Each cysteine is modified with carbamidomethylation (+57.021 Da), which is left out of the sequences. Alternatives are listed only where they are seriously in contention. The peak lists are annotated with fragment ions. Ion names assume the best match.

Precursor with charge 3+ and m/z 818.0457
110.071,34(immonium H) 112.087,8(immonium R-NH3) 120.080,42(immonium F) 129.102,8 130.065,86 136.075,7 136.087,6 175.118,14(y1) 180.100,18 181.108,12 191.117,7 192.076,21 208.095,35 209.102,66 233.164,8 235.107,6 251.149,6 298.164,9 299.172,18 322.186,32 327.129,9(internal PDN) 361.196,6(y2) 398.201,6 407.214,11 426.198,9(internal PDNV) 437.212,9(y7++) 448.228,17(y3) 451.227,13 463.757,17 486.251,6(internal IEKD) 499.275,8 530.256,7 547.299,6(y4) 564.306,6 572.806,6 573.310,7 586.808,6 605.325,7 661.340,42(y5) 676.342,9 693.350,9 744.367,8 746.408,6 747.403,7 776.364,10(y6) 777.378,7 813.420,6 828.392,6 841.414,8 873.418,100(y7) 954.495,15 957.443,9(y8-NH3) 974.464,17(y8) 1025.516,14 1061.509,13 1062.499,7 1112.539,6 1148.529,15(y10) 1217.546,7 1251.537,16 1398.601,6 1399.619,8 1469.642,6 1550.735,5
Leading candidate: (+43.01)-HIEKDFIAFCSSTPDNVSWR [0.98]
Formula: C108H158N30O34S
Theoretical neutral mass: 2451.1277 Da
Precursor mass error: -5.1 ppm
Share of listed intensity explained: 37%
Bonds covered: 9 of 19
Order not fixed by the main ion series: H1-C10

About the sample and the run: Source organism: Homo sapiens. Frag. method: HCD.